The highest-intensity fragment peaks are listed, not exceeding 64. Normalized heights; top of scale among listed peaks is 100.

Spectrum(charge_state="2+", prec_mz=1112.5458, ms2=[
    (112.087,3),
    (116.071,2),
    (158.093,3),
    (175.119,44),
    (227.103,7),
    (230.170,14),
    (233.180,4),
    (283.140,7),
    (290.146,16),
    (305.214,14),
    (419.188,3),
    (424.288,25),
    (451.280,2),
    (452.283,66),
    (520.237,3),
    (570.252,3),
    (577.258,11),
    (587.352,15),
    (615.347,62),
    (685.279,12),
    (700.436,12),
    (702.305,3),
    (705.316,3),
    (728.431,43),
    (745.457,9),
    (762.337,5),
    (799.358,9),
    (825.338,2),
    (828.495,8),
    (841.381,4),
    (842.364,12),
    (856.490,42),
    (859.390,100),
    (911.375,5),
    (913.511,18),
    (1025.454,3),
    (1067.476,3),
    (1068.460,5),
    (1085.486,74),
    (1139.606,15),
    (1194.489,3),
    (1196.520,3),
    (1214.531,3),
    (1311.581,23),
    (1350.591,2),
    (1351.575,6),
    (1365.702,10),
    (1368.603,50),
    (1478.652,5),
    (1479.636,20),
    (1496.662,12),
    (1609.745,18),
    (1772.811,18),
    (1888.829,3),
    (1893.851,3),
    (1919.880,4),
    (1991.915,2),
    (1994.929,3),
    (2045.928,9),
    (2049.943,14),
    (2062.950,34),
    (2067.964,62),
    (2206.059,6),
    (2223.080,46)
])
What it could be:
1. (tmtpro)-FYLQGPEPEPGQGTEDR: 99%
From protein: Laminin subunit alpha-5 (LAMA5, O15230)
Protein positions: 2764-2780
Stretches of unproven order: P8-E9
Identified fragments: Imm-R-NH3 (112.09); y1-NH3 (158.09); y1 (175.12); int. PE (227.10); int. QGP (283.14); y2 (290.15); tag ion (305.21); y3 (419.19); a1 (424.29); b1 (452.28); y4 (520.24); int. PGQGTE (570.25); y5 (577.26); a2 (587.35); b2 (615.35); a3 (700.44); y6 (705.32); b3 (728.43); y7 (762.34); a4 (828.50); y8-H2O (841.38); y8-NH3 (842.36); b4 (856.49); y8 (859.39); b5 (913.51); y10-H2O (1067.48); y10-NH3 (1068.46); y10 (1085.49); b7 (1139.61); y11-H2O (1196.52); y11 (1214.53); y12 (1311.58); y13-H2O (1350.59); y13-NH3 (1351.58); b9 (1365.70); y13 (1368.60); y14-H2O (1478.65); y14-NH3 (1479.64); y14 (1496.66); y15 (1609.75); y16 (1772.81)

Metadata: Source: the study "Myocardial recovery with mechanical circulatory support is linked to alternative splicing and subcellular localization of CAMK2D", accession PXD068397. The analysed material came from Homo sapiens. Digestion: trypsin. Spectra from Q Exactive HF-X. Fragments with a clear isotope pattern were recalculated as singly charged ions.